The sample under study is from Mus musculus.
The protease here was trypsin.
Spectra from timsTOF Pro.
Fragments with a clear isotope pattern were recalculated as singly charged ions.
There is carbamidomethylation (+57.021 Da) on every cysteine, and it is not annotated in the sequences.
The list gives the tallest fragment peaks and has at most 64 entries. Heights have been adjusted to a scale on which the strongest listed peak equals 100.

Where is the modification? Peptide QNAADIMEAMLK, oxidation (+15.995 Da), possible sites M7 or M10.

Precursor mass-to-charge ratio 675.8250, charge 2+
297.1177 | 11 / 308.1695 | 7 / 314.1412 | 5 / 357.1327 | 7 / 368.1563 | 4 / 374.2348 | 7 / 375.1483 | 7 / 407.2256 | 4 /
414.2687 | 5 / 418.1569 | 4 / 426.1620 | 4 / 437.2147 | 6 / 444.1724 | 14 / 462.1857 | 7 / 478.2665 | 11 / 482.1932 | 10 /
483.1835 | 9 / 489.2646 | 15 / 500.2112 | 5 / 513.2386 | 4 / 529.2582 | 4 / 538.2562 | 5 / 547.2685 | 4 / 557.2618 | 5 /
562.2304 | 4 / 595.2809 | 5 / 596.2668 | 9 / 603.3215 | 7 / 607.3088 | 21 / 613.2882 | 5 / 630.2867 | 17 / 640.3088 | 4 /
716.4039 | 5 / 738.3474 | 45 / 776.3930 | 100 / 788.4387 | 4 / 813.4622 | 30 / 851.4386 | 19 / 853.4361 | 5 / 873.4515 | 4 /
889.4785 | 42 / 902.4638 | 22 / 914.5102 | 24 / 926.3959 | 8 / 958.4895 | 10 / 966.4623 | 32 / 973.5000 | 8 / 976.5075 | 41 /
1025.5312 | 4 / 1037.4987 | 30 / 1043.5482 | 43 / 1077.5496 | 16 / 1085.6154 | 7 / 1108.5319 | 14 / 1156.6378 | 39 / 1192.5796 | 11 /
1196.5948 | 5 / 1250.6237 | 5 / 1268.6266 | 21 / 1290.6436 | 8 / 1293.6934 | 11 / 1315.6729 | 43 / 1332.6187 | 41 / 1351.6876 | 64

The modification is placed on M10, which gives QNAADIMEAM[Oxidation]LK. A modification at M10 accounts for y3 at 407.2256, y4 at 478.2665 and y5 at 607.3088, whereas one at M7 does not.

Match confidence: high
Explained peaks: 297.1177 b3-NH3, 314.1412 b3, 368.1563 b4-NH3, 407.2256 y3, 414.2687 y4-CH4SO, 478.2665 y4, 482.1932 b5-H2O, 483.1835 b5-NH3, 500.2112 b5, 595.2809 b6-H2O, 596.2668 b6-NH3, 607.3088 y5, 613.2882 b6, 738.3474 y6, 851.4386 y7, 902.4638 y8-CH4SO, 926.3959 b9-H2O, 966.4623 y8, 973.5000 y9-CH4SO, 1037.4987 y9, 1108.5319 y10